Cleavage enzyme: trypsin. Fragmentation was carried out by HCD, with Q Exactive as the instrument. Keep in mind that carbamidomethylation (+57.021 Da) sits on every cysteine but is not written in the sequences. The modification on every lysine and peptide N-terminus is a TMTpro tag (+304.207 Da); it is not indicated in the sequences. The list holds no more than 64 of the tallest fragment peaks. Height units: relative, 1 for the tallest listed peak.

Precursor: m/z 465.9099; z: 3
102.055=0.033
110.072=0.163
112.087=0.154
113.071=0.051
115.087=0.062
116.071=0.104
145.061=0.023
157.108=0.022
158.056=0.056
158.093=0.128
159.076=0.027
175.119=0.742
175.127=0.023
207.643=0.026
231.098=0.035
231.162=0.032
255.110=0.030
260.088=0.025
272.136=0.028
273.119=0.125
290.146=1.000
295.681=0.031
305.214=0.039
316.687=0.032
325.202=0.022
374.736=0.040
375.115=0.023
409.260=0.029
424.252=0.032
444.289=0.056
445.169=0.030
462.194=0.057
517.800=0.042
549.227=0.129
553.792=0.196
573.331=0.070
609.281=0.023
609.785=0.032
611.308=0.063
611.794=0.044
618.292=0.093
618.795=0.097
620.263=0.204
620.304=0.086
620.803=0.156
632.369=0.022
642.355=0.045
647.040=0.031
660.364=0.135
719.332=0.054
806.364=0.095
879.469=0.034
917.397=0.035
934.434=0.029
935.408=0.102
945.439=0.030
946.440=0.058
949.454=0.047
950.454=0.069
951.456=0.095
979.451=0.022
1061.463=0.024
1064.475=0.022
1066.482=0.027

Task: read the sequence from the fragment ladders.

The precursor at m/z 465.9099, charge 3+, has a neutral mass of 1394.708 Da.

Series: y; read from: C-terminus; start: water plus a proton (19.018):
y1 175.119: +156.101 = R
y2 290.146: +115.027 = D
y4 462.194: +172.048 = maybe D + G; order not shown
y5 549.227: +87.033 = S
y6 620.263: +71.036 = A
y7 719.332: +99.069 = V
y8 806.364: +87.032 = S
y9 935.408: +129.044 = E
The whole peptide (MH+) lies 460.31 above the last y ion, matching R with the terminal +304.21

These steps get as far as RESVAS<172.048>DR, leaving the gaps open.

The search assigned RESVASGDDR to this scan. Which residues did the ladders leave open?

172.048: GD, 172.048 by calculation
The whole peptide comes to 1394.707 Da, against 1394.708 measured.

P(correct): 99%
Fragment ions: 102.06 (E immonium), 112.09 (R-NH3 immonium), 145.06 (internal SG), 157.11 (y1-H2O), 158.09 (y1-NH3), 159.08 (internal AS), 175.12 (y1), 231.16 (b1 2+), 260.09 (internal SGD), 272.14 (y2-H2O), 273.12 (y2-NH3), 290.15 (y2), 295.68 (b2 2+), 305.21 (cleaved tag), 375.12 (internal SGDD), 424.25 (b5 2+), 445.17 (y4-NH3), 462.19 (y4), 549.23 (y5), 553.79 (b8 2+), 573.33 (b2-NH3), 611.31 (b9 2+), 620.26 (y6), 660.36 (b3-NH3), 719.33 (y7), 806.36 (y8), 917.40 (y9-H2O), 935.41 (y9)